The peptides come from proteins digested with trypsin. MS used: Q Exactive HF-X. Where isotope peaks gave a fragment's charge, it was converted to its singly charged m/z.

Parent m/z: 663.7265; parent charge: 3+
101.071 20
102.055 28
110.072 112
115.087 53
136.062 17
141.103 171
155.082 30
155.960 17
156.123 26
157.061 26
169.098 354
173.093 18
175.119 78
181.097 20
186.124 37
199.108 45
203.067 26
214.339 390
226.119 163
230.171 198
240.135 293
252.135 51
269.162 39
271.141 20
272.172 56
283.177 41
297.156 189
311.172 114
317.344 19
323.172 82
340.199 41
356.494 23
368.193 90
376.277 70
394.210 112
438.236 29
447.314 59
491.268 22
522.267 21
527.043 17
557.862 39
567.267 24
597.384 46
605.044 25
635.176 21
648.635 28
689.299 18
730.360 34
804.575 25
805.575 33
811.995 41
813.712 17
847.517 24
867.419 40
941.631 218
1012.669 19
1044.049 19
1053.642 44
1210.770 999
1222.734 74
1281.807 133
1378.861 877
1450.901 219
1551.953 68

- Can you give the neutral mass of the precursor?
  1988.158 Da; that is (m/z − 1.00728) times 3.

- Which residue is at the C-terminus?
  Residue: lysine (K).

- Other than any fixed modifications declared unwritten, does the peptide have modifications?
  Yes, it carries a TMT 6/10/11-plex tag on K15 and a TMT 6/10/11-plex tag on K17.

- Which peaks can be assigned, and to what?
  {"101.071": "a(2)", "110.072": "immonium H", "141.103": "int. AP-CO", "155.082": "int. AT-H2O", "169.098": "int. AP", "173.093": "int. AT", "181.097": "int. PT-H2O", "199.108": "int. PT", "226.119": "b(3)", "230.171": "tag ion", "240.135": "int. APA", "269.162": "a(4)", "297.156": "b(4)", "311.172": "int. APAA", "340.199": "a(5)", "368.193": "b(5)", "376.277": "y(1)", "438.236": "int. PAPTA", "447.314": "y(2)", "522.267": "b(7)-H2O", "804.575": "y(3)", "941.631": "y(4)", "1012.669": "y(5)", "1210.770": "y(7)", "1281.807": "y(8)", "1378.861": "y(9)"}

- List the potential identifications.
  GAPAAATAPAPTAHK[+229.1629]AK[+229.1629] - 99%

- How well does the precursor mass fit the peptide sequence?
  With a calculated m/z of 663.7264, the error comes to +0.2 ppm.

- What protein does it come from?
  Histone H1.10 (H1-10, Q92522), residues 129 to 145.